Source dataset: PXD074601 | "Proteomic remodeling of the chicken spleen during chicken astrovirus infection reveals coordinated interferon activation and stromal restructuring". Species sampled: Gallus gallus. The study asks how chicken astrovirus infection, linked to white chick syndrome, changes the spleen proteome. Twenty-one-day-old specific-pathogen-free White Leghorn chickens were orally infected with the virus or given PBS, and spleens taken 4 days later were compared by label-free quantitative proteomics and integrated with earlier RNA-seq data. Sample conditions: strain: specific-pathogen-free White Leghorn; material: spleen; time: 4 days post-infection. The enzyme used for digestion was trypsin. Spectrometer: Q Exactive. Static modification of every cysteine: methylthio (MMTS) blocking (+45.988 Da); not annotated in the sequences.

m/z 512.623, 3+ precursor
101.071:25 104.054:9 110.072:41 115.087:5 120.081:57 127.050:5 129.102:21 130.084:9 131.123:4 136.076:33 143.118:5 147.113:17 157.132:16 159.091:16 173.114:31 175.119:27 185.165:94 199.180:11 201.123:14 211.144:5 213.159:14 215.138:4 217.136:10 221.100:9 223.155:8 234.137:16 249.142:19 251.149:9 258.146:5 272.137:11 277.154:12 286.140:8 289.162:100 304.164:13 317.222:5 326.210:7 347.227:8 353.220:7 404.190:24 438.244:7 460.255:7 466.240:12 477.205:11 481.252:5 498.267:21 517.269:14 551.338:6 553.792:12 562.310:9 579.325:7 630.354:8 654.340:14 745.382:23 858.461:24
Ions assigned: 175.119 -> y(1); 289.162 -> y(2); 404.190 -> y(3); 517.269 -> y(4); 630.354 -> y(5); 745.382 -> y(6); 858.461 -> y(7); 498.267 -> y(8)(2+); 213.159 -> b(2); 272.137 -> y(2)-NH3; 185.165 -> a(2); 201.123 -> internal SL; 223.155 -> internal HL-CO; 251.149 -> internal HL; 466.240 -> internal SLQH; 101.071 -> immonium Q; 110.072 -> immonium H
ID: LVSLQHLDLLN[Deamidated]NR (98%)
Elemental formula: C67H114N20O21
From protein: Leucine-rich repeat-containing protein 59 (LRRC59, Q5F334)
Position in protein: 84-96